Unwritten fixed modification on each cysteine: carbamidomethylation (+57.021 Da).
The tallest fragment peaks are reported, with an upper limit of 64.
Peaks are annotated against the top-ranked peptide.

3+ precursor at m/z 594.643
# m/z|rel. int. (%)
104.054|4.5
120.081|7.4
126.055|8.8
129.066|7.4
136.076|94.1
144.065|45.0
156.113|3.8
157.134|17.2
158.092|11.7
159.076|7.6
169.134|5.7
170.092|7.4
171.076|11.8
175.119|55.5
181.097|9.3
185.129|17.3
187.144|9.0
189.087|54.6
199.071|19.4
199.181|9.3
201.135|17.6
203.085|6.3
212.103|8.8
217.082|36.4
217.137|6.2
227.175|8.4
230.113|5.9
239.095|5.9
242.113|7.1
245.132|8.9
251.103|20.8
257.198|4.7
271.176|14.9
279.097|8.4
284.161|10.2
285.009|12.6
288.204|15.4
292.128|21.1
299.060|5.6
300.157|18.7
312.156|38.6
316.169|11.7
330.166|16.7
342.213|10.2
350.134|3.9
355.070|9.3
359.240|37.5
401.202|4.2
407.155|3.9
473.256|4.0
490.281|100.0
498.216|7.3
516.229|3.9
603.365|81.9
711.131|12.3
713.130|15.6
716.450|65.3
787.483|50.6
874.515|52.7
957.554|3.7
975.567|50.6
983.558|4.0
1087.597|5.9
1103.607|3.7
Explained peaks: 175.12 is y1; 288.20 is y2; 359.24 is y3; 490.28 is y4; 603.37 is y5; 716.45 is y6; 787.48 is y7; 874.52 is y8; 975.57 is y9; 217.08 is b2; 330.17 is b3; 401.20 is b4; 516.23 is b5; 158.09 is y1-NH3; 271.18 is y2-NH3; 342.21 is y3-NH3; 473.26 is y4-NH3; 957.55 is y9-H2O; 199.07 is b2-H2O; 312.16 is b3-H2O; 498.22 is b5-H2O; 189.09 is a2; 157.13 is internal IA-CO; 159.08 is internal SA; 185.13 is internal IA; 199.18 is internal LL-CO; 203.09 is internal MA; 212.10 is internal QT-H2O; 217.14 is internal LM-CO; 227.18 is internal LL; 230.11 is internal QT; 245.13 is internal LM; 251.10 is internal DY-CO; 279.10 is internal DY; 292.13 is internal YQ; 300.16 is internal IAD; 316.17 is internal LMA; 350.13 is internal ADY; 407.16 is internal DYQ; 104.05 is immonium M; 136.08 is immonium Y
Possible identities:
1) DTIADYQTSALLMAIR (very high)
Elemental formula: C77H128N20O26S; Calculated monoisotopic mass: 1780.9029 Da; Matched intensity: 82%; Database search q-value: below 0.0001; Source protein: thymidine phosphorylase (FUT82_12420, A0AAE6IV10); Protein positions: 31-46; Measured neutral mass: 1780.907 Da

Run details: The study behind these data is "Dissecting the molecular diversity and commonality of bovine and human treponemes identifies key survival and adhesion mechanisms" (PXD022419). Sample conditions: material: cell pellet. Digestion: trypsin. What were the spectra measured on? Q Exactive.